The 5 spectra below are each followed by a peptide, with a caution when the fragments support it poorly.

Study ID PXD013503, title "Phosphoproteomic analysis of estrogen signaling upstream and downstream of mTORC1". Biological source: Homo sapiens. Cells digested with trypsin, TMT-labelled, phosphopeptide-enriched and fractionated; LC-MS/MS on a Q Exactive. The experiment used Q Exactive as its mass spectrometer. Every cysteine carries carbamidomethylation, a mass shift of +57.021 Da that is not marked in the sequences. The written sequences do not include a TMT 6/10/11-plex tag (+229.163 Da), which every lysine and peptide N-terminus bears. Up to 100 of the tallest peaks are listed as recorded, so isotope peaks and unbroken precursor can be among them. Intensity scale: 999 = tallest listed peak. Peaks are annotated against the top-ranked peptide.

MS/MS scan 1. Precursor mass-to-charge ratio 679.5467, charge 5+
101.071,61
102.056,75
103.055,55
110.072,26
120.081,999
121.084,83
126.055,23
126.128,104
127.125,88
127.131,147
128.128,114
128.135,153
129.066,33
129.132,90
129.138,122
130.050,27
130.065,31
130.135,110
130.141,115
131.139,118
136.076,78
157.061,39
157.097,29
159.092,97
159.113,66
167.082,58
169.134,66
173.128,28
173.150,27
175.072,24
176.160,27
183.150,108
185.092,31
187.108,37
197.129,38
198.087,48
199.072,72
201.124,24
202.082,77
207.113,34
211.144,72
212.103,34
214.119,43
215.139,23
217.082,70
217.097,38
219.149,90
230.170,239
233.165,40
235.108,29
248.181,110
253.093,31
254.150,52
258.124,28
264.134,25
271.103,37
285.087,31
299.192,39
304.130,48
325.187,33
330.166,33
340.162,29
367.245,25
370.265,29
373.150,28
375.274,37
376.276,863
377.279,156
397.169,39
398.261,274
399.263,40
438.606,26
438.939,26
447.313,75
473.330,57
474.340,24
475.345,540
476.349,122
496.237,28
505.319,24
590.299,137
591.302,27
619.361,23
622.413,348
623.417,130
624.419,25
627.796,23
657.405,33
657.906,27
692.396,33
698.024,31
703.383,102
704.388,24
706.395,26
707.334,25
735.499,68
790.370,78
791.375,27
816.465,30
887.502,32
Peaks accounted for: none made
Top hit: no reliable match

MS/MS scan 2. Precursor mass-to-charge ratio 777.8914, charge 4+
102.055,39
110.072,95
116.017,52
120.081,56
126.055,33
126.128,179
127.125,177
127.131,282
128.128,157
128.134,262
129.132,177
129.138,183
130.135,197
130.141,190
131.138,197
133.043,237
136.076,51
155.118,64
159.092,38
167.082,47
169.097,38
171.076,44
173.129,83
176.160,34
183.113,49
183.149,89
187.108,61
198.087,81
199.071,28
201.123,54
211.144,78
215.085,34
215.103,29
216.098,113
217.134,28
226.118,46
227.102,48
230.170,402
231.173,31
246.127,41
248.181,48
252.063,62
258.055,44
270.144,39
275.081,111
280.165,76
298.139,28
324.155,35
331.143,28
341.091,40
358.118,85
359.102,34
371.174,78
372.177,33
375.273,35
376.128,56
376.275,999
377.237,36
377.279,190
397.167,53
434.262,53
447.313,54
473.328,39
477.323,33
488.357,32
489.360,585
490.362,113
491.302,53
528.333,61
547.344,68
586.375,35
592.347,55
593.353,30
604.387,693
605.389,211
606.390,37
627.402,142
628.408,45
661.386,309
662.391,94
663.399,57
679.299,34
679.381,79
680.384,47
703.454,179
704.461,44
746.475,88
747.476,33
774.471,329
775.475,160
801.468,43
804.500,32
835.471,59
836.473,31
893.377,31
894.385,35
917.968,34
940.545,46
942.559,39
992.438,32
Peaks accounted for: 376.28 y1, 489.36 y2, 604.39 y3, 703.45 y4, 804.50 y5, 377.24 b1, 434.26 b2, 547.34 b3, 661.39 b4, 774.47 b5, 586.38 y3-H2O, 940.55 b7-H3PO4, 746.48 a5, 173.13 internal TV-CO, 183.11 internal TV-H2O, 183.15 internal IP-CO, 187.11 internal DV-CO, 198.09 internal NT-H2O, 201.12 internal TV, 211.14 internal IP, 215.10 internal DV, 216.10 internal NT, 227.10 internal PE, 275.08 internal CN, 358.12 internal CNT-H2O, 376.13 internal CNT, 102.06 E immonium, 110.07 H immonium, 120.08 F immonium, 133.04 C(cam) immonium, 230.17 cleaved tag, 126.13 tag reporter, 127.13 tag reporter, 127.13 tag reporter, 128.13 tag reporter, 128.13 tag reporter, 129.13 tag reporter, 129.14 tag reporter, 130.14 tag reporter, 130.14 tag reporter, 131.14 tag reporter, 231.17 cleaved tag isotope, 377.28 y1 isotope, 490.36 y2 isotope, 605.39 y3 isotope, 606.39 y3 2nd isotope, 662.39 b4 isotope, 663.40 b4 2nd isotope, 704.46 y4 isotope, 747.48 a5 isotope, 775.48 b5 isotope
Top hit: FGINIPS[+79.9663]PEHSNTIDVCNTVDIK, probability 80%; alternatively FGINIPSPEHS[+79.9663]NTIDVCNTVDIK, probability 10%; alternatively FGINIPSPEHSNT[+79.9663]IDVCNTVDIK, probability 5%

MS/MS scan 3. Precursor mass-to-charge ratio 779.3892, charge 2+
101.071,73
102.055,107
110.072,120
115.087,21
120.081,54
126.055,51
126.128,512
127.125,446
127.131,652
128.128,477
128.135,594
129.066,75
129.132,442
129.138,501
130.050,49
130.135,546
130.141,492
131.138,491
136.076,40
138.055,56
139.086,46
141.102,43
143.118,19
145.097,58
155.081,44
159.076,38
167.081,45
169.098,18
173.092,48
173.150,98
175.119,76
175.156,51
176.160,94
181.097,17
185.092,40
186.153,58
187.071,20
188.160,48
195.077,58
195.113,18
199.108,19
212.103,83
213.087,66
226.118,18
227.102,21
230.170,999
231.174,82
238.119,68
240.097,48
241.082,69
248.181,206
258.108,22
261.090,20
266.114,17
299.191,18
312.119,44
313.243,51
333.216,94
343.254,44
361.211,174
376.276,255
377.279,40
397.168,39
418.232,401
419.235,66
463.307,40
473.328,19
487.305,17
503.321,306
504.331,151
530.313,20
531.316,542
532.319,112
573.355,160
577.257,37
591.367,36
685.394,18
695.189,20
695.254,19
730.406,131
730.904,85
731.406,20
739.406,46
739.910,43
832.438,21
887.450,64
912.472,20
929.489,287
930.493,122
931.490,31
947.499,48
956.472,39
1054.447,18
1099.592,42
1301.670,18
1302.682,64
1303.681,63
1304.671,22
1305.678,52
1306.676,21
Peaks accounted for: 376.28 y1, 504.33 y2, 361.21 b1, 418.23 b2, 531.32 b3, 685.39 b5, 887.45 b7, 1054.45 b8, 487.31 y2-NH3, 573.36 y3-H3PO4, 832.44 y6-H3PO4, 929.49 y7-H3PO4, 1099.59 y9-H3PO4, 956.47 b8-H3PO4, 333.22 a1, 503.32 a3, 730.41 parent-H3PO4++, 155.08 internal PG, 101.07 Q immonium, 230.17 cleaved tag, 126.13 tag reporter, 127.13 tag reporter, 127.13 tag reporter, 128.13 tag reporter, 128.14 tag reporter, 129.13 tag reporter, 129.14 tag reporter, 130.14 tag reporter, 130.14 tag reporter, 131.14 tag reporter, 231.17 cleaved tag isotope, 377.28 y1 isotope, 419.24 b2 isotope, 532.32 b3 isotope, 730.90 parent-H3PO4++ isotope, 731.41 parent-H3PO4++ 2nd isotope, 930.49 y7-H3PO4 isotope, 931.49 y7-H3PO4 2nd isotope
Top hit: MGLPGSDS[+79.9663]QK, probability 98%

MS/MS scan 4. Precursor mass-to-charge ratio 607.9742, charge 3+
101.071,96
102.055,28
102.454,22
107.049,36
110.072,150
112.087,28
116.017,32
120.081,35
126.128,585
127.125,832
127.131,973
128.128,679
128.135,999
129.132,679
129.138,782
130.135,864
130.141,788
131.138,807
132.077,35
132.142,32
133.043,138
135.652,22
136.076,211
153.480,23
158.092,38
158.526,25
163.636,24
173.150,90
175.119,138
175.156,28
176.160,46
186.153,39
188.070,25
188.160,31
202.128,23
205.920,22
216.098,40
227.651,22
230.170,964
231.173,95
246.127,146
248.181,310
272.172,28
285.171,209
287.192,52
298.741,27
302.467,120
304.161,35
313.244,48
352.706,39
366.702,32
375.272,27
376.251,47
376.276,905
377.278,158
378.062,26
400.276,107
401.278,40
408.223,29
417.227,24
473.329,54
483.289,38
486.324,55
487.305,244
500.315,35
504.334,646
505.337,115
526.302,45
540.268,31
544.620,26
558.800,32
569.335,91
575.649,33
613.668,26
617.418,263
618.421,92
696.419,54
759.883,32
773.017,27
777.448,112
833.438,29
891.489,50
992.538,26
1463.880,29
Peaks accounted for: 376.28 y1, 504.33 y2, 617.42 y3, 777.45 y4, 891.49 y5, 992.54 y6, 500.32 b2, 486.32 y2-H2O, 487.31 y2-NH3, 483.29 b2-NH3, 569.34 b3-H3PO4, 285.17 b3-H3PO4++, 366.70 b4-H3PO4++, 833.44 b5-H3PO4, 417.23 b5-H3PO4++, 216.10 internal TN, 101.07 Q immonium, 112.09 R-NH3 immonium, 133.04 C(cam) immonium, 136.08 Y immonium, 230.17 cleaved tag, 126.13 tag reporter, 127.13 tag reporter, 127.13 tag reporter, 128.13 tag reporter, 128.14 tag reporter, 129.13 tag reporter, 129.14 tag reporter, 130.14 tag reporter, 130.14 tag reporter, 131.14 tag reporter, 132.14 tag reporter isotope, 231.17 cleaved tag isotope, 377.28 y1 isotope, 505.34 y2 isotope, 618.42 y3 isotope
Top hit: RNS[+79.9663]YTNCLQK, probability 99%

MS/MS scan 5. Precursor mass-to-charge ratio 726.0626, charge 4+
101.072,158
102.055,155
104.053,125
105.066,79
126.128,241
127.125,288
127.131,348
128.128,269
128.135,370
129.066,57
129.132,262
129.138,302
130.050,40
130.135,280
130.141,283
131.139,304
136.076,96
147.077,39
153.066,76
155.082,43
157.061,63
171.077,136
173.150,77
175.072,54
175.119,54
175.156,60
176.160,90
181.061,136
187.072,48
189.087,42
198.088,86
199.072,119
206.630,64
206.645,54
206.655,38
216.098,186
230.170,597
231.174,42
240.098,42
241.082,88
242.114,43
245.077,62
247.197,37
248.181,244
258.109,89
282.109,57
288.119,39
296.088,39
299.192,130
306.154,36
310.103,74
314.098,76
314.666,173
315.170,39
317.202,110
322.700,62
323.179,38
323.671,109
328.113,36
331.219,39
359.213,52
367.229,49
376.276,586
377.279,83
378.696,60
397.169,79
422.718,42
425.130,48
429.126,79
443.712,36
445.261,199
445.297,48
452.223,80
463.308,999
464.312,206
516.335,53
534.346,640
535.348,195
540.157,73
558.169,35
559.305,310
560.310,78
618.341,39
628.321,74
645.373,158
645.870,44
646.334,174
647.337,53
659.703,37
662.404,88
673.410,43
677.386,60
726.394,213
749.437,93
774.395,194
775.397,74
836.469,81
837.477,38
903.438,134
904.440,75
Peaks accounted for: none made
Top hit: no peptide assigned